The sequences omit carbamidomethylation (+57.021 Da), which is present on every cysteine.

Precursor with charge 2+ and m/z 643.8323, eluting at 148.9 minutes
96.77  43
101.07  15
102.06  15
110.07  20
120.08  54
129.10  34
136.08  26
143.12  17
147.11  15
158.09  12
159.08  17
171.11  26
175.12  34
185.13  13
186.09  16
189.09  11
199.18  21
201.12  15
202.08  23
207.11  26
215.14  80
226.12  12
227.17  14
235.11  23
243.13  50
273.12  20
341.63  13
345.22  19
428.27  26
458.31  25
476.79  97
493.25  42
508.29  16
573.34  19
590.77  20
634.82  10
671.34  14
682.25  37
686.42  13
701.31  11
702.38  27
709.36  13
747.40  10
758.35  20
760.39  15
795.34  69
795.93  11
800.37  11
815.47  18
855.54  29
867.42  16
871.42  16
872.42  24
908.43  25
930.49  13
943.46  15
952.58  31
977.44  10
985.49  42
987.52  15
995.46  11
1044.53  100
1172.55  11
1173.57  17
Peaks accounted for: Imm-E (102.06); y1-NH3 (158.09); y1 (175.12); a2 (215.14); b2 (243.13); y3 (345.22); y4 (458.31); y5 (573.34); precursor-H2O++ (634.82); y6 (686.42); y7 (815.47); y8 (930.49); y9 (987.52); y10 (1044.53); y11 (1173.57)
Leading candidate: LEGGDELDLGLR (prob. 99%)
Modified residues: none
Molecular formula: C54H91N15O21
Calculated mass: 1285.6514 Da
Matched intensity: 28%
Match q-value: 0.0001

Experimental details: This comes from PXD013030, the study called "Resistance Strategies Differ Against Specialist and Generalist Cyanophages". Sample conditions: organism: Synechococcus; treatment: cyanophage infection. Cleaved with trypsin. Precursors were fragmented using HCD; instrument: Q Exactive.